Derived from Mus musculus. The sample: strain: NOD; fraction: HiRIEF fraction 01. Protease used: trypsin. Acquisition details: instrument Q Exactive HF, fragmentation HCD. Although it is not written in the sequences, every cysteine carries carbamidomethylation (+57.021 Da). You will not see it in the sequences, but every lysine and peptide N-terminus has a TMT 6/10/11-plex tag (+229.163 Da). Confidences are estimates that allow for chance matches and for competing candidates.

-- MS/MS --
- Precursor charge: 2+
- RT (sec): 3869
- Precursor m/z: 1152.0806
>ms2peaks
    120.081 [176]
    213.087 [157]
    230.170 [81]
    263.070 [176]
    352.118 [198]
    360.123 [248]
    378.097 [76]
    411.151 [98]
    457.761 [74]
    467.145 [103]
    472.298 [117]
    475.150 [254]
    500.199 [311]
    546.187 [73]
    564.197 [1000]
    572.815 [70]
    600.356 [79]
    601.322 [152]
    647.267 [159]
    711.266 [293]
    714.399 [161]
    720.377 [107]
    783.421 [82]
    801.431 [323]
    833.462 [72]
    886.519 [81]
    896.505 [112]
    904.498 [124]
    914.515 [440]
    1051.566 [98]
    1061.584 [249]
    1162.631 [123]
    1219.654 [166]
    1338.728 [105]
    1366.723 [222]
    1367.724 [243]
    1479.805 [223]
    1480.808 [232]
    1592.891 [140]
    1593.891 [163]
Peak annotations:
m/z 352.118: y3
m/z 467.145: y4
m/z 564.197: y5
m/z 711.266: y6
m/z 472.298: b2
m/z 600.356: b4
m/z 714.399: b5
m/z 801.431: b6
m/z 914.515: b7
m/z 1061.584: b8
m/z 1162.631: b9
m/z 1219.654: b10
m/z 1366.723: b11
m/z 1479.805: b12
m/z 1592.891: b13
m/z 500.199: y5-CH4SO
m/z 546.187: y5-H2O
m/z 647.267: y6-CH4SO
m/z 783.421: b6-H2O
m/z 896.505: b7-H2O
m/z 886.519: a7
m/z 1338.728: a11
m/z 213.087: PD internal
m/z 263.070: DM[+15.9949] internal
m/z 360.123: PDM[+15.9949] internal
m/z 378.097: DM[+15.9949]D internal
m/z 475.150: PDM[+15.9949]D internal
m/z 120.081: immonium F
m/z 230.170: whole tag
m/z 1367.724: b11 isotope
m/z 1480.808: b12 isotope
m/z 1593.891: b13 isotope
Best candidate: IEGANSIFTGFLLFPDM[+15.9949]DA, high, 99%
Modified residues: oxidation on M17; Molecular formula: C103[13C]4H160N21[15N]O32S; Theoretical neutral mass: 2302.1394 Da; Precursor error: +3.1 ppm; Cleavages seen: 14 of 18; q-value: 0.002; Termini: one end was not made by the enzyme